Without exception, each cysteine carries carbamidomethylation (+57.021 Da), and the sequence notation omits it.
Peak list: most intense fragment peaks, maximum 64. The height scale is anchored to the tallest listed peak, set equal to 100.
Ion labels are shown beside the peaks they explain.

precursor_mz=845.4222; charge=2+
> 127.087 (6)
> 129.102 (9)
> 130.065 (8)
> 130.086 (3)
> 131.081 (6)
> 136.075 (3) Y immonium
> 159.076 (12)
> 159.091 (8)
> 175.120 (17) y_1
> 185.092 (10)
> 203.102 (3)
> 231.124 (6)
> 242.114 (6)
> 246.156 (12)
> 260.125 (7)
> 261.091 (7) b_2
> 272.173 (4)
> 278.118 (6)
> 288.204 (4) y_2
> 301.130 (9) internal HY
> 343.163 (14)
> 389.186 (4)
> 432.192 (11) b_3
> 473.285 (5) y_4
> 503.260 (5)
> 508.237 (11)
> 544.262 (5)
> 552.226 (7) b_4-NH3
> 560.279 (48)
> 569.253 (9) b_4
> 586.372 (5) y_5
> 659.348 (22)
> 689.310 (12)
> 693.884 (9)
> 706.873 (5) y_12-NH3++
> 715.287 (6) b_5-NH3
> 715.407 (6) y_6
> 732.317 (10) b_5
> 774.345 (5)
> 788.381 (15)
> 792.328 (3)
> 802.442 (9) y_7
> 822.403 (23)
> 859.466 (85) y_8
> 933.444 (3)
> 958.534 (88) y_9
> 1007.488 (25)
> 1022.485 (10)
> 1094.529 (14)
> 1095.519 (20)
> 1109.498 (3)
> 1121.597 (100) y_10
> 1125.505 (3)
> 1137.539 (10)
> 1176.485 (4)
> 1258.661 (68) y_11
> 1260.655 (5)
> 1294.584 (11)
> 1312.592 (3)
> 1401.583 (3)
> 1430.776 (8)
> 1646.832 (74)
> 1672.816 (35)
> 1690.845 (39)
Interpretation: MEK[Carbamyl]HYVGSEIGQLR
Estimated probability: 75%
Could also be: [Carbamyl]-MEKHYVGSEIGQLR, probability 10%; something else, probability 15%
The peaks do not settle the modification site.
Observed mass: 1688.830 Da

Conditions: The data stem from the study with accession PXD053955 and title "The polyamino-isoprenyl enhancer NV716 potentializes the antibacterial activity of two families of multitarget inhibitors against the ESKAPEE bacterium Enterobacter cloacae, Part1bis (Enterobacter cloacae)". The sample comes from Enterobacter cloacae. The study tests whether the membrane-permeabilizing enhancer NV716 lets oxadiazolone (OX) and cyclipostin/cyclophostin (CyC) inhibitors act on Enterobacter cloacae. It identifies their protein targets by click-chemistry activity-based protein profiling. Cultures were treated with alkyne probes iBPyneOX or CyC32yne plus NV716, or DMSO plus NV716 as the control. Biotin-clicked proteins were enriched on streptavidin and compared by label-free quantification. Experimental condition: strain: ATCC 23355; material: cell lysate; extract: streptavidin enrichment of click-labelled proteins. Digestion protease: trypsin. Instrument | Q Exactive Plus. Processing: isotope clusters collapsed and converted to charge 1; other peaks left as measured.